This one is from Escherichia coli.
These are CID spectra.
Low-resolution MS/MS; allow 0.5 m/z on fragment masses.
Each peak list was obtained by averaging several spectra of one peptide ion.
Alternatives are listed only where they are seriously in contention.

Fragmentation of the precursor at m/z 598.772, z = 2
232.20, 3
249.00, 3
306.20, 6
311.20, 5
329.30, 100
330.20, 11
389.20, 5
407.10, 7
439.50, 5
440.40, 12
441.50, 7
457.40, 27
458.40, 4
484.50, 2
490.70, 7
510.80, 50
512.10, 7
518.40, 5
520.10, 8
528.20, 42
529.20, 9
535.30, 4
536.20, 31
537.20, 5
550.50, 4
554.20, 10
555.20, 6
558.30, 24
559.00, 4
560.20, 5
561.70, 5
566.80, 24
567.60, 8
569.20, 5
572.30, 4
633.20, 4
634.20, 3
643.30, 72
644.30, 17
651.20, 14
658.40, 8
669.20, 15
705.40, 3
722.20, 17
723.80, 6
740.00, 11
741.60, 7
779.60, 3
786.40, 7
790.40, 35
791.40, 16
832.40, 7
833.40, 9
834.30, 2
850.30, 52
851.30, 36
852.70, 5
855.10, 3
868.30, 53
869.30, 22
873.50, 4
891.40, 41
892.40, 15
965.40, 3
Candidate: TGM[Oxidation]TFDAQPGR [0.99]
Monoisotopic mass: 1195.5292 Da; Bond coverage: 7 of 10; Protein match: Uncharacterized oxidoreductase YciK (yciK, P31808); Protein's organism: Escherichia coli
Identified fragments: 232.20: y2, 329.30: y3, 457.40: y4, 528.20: y5, 643.30: y6, 790.40: y7, 891.40: y8, 306.20: b3, 407.10: b4, 554.20: b5, 669.20: b6, 868.30: b8, 965.40: b9, 311.20: y3-H2O, 389.20: b4-H2O, 536.20: b5-H2O, 651.20: b6-H2O, 722.20: b7-H2O, 850.30: b8-H2O, 458.40: y4 isotope, 529.20: y5 isotope, 537.20: b5-H2O isotope, 644.30: y6 isotope, 791.40: y7 isotope, 851.30: b8-H2O isotope, 869.30: b8 isotope, 892.40: y8 isotope